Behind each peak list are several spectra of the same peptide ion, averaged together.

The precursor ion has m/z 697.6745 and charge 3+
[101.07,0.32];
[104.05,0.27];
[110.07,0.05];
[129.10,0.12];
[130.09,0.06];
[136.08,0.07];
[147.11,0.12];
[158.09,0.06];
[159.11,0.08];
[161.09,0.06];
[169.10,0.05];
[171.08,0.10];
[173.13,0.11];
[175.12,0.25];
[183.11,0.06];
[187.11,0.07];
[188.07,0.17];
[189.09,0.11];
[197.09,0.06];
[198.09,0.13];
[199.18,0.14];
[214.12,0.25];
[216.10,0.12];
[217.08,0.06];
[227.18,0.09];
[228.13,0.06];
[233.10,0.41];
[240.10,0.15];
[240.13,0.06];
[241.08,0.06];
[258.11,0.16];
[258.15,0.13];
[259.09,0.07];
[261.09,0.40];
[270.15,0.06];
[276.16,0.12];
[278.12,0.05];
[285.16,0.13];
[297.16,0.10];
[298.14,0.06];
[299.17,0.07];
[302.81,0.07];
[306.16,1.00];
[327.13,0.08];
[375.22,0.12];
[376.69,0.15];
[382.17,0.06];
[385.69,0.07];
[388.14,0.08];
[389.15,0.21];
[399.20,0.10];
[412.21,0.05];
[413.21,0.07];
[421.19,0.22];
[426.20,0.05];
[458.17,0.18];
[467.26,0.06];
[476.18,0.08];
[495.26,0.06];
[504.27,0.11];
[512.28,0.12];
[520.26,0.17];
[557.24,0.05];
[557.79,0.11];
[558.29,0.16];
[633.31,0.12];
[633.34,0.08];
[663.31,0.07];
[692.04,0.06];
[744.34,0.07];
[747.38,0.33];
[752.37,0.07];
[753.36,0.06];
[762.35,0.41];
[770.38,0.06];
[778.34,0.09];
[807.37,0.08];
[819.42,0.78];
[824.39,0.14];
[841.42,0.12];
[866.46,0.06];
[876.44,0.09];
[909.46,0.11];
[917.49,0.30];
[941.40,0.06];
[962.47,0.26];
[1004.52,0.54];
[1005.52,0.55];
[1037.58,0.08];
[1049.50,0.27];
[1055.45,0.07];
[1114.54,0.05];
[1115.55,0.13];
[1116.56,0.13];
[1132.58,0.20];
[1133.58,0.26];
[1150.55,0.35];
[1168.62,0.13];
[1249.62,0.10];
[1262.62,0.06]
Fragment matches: 147.11 y1 +K, 276.16 y2 +E, 375.22 y3 +V, 504.27 y4 +E, 633.31 y5 +E, 762.35 y6 +E, 962.47 y8 +SI, 1049.50 y9 +S, 1150.55 y10 +T, 1249.62 y11 +V, 214.12 b2 +VN, 285.16 b3 +A, 399.20 b4 +N, 512.28 b5 +I, 129.10 y1-18, 130.09 y1-17, 258.15 y2-18, 744.34 y6-18, 197.09 b2-17, 382.17 b4-17, 495.26 b5-17, 753.36 b8-18, 824.39 b9-18, 299.17 internal ANI, 388.14 internal EEE, 413.21 internal NANI
Putative peptide: VNANIGN[Deamidated]SAVTSSIEEEVEK
Confidence: near certain
Modified residues: deamidation on N7
Elemental formula: C86H143N23O37
Organism: Escherichia coli
Residues the ladder does not order: V1-N2, G6-A9, S13-I14

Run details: organism=Escherichia coli. The fragmentation method was HCD.